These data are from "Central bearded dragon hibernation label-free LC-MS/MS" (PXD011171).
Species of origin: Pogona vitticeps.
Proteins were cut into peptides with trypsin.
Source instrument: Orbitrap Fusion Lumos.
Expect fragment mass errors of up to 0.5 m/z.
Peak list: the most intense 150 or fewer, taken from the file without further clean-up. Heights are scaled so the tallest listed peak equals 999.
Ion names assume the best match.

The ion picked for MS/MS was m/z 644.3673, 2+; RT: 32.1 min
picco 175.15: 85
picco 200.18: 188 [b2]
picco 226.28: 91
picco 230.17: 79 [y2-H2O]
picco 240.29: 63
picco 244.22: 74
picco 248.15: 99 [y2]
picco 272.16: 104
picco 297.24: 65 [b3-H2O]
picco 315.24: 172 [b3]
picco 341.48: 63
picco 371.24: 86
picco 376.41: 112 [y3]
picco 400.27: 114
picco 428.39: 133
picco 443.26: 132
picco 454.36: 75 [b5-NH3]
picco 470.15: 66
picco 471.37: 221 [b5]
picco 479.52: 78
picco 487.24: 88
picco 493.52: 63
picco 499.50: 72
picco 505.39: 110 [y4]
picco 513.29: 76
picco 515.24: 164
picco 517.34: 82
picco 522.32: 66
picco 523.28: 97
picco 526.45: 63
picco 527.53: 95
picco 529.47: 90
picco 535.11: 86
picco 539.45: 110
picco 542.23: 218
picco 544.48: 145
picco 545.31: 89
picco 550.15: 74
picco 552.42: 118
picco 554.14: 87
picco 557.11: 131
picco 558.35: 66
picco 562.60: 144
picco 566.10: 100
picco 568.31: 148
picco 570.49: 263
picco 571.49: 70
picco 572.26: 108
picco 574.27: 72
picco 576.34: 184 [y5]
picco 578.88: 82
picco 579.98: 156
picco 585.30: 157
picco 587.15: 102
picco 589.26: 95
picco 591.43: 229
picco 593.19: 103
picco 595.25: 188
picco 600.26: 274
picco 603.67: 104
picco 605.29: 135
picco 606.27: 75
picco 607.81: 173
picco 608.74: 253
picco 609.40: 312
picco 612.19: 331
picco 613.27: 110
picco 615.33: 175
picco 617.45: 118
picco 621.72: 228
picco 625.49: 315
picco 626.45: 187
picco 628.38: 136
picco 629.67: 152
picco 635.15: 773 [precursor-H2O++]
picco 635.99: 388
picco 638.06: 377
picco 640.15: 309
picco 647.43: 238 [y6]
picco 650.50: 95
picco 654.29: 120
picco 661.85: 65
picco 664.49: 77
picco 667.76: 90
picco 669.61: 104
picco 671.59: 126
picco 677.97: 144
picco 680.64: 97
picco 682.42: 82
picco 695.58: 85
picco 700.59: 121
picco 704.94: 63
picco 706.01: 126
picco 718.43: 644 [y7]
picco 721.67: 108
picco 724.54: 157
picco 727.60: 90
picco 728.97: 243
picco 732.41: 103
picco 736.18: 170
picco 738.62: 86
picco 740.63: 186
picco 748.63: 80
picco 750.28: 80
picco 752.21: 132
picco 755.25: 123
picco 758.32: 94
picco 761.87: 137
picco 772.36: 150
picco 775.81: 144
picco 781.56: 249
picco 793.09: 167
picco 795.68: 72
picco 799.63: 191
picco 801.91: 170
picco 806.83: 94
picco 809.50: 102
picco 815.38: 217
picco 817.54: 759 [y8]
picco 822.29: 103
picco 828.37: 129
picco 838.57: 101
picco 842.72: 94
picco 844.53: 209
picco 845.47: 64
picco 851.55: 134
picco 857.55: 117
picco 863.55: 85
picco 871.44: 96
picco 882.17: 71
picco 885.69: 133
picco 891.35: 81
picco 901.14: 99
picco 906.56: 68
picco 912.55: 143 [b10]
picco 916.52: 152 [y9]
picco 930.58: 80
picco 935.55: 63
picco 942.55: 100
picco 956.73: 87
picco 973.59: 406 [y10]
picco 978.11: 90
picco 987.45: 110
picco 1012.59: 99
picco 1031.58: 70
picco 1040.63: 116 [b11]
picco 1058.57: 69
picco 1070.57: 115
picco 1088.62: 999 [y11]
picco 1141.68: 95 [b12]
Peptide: AKDGVVAAAEKTK [99%]
Explained intensity: 25%
Bonds covered: 11 of 12
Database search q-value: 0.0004
Taxon: Pogona vitticeps
Residues whose order the peaks leave open: A1-K2